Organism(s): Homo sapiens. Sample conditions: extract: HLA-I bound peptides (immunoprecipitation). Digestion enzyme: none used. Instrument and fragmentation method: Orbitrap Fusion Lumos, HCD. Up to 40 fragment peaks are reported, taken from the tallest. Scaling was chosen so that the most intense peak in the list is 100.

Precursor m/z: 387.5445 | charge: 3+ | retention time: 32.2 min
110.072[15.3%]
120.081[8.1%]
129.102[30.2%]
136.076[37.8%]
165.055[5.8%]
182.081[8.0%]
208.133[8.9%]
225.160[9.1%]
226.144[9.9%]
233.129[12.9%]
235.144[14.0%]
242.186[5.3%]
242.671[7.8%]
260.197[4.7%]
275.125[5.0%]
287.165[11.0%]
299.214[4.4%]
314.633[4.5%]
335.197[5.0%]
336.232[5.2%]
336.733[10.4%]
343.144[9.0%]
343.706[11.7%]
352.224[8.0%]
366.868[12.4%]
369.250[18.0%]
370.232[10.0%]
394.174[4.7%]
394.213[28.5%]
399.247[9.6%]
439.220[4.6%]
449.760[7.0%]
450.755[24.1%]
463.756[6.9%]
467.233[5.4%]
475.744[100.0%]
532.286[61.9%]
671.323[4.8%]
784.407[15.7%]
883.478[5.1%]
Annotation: [(343.71, "y5++"), (450.76, "y7++ +VD"), (532.29, "y8++ +Y"), (335.20, "y5-NH3++"), (784.41, "y6-NH3"), (883.48, "y7-NH3"), (233.13, "a2"), (136.08, "imm. Y")]
Match: PYVDRQNRI
Probability correct: 0.90
Calculated mass: 1159.6098 Da; Mass error: +1.6 ppm; Observed mass: 1159.612 Da; Residues whose order the peaks leave open: V3-D4, R5-I9